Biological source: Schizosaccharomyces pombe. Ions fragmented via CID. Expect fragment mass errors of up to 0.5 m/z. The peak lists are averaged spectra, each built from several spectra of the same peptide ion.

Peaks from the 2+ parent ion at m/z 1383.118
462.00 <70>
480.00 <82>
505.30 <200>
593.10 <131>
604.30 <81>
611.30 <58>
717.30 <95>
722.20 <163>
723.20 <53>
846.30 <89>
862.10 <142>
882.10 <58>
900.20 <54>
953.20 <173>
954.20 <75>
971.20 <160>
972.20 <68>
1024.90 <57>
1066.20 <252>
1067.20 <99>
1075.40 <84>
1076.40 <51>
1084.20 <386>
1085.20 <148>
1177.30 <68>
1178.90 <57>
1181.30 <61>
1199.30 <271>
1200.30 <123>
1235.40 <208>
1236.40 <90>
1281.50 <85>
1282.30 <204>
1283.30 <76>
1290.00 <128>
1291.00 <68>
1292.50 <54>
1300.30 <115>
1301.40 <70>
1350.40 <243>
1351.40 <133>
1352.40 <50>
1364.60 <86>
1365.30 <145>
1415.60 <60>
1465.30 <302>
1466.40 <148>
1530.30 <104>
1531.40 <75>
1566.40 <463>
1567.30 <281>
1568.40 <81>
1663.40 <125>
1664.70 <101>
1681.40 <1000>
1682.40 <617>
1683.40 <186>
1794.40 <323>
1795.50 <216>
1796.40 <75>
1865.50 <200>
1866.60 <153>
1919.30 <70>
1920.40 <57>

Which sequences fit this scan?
{"EGPTLIEC[Carbamidomethyl]AIDTDDC[Carbamidomethyl]TQELVDWGK": "99%"}

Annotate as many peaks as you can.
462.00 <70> none
480.00 <82> b5-H2O
505.30 <200> none
593.10 <131> b6-H2O
604.30 <81> y5
611.30 <58> b6
717.30 <95> y6
722.20 <163> b7-H2O
723.20 <53> b7-H2O isotope
846.30 <89> y7
862.10 <142> none
882.10 <58> b8-H2O
900.20 <54> b8
953.20 <173> b9-H2O
954.20 <75> b9-H2O isotope
971.20 <160> b9
972.20 <68> b9 isotope
1024.90 <57> none
1066.20 <252> b10-H2O
1067.20 <99> b10-H2O isotope
1075.40 <84> y9
1076.40 <51> y9 isotope
1084.20 <386> b10
1085.20 <148> b10 isotope
1177.30 <68> none
1178.90 <57> none
1181.30 <61> b11-H2O
1199.30 <271> b11
1200.30 <123> b11 isotope
1235.40 <208> y10
1236.40 <90> y10 isotope
1281.50 <85> none
1282.30 <204> b12-H2O
1283.30 <76> b12-H2O isotope
1290.00 <128> y22(2+)
1291.00 <68> none
1292.50 <54> none
1300.30 <115> b12
1301.40 <70> b12 isotope
1350.40 <243> y11
1351.40 <133> y11 isotope
1352.40 <50> none
1364.60 <86> none
1365.30 <145> none
1415.60 <60> b13
1465.30 <302> y12
1466.40 <148> y12 isotope
1530.30 <104> b14
1531.40 <75> b14 isotope
1566.40 <463> y13
1567.30 <281> y13 isotope
1568.40 <81> none
1663.40 <125> y14-H2O
1664.70 <101> none
1681.40 <1000> y14
1682.40 <617> y14 isotope
1683.40 <186> none
1794.40 <323> y15
1795.50 <216> y15 isotope
1796.40 <75> none
1865.50 <200> y16
1866.60 <153> y16 isotope
1919.30 <70> b17
1920.40 <57> b17 isotope